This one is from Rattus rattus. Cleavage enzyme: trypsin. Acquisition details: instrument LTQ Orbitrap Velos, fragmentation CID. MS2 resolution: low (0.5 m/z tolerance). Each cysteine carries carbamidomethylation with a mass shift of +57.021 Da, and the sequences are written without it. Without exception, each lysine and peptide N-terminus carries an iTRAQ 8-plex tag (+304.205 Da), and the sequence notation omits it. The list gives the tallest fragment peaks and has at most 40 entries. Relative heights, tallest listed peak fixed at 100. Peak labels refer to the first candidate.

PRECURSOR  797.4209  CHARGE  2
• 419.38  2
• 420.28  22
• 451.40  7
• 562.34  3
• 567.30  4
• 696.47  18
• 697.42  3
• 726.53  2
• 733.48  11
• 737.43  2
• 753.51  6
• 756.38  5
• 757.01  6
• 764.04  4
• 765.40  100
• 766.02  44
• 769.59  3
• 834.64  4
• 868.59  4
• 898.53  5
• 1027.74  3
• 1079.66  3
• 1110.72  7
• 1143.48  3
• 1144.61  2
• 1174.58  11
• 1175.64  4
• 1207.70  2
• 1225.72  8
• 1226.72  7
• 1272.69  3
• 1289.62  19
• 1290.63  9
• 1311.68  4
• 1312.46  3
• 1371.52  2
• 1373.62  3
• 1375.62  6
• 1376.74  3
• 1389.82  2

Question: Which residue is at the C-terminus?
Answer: Residue: lysine (K).

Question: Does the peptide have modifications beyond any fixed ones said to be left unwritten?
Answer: Yes, list oxidation on M6.

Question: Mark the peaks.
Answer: 451.40: y1+ +K; 726.53: y3+ +M[+15.9949]Q; 898.53: y5+ +TA; 1174.58: y7+ +FE; 420.28: b1+ +D; 567.30: b2+ +F; 696.47: b3+ +E; 868.59: b5+ +TA; 1143.48: b7+ +M[+15.9949]Q; 562.34: y2-NH3+; 697.42: b3+ isotope; 1144.61: b7+ isotope; 1175.64: y7+ isotope

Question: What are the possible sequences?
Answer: DFETAM[+15.9949]QK - firm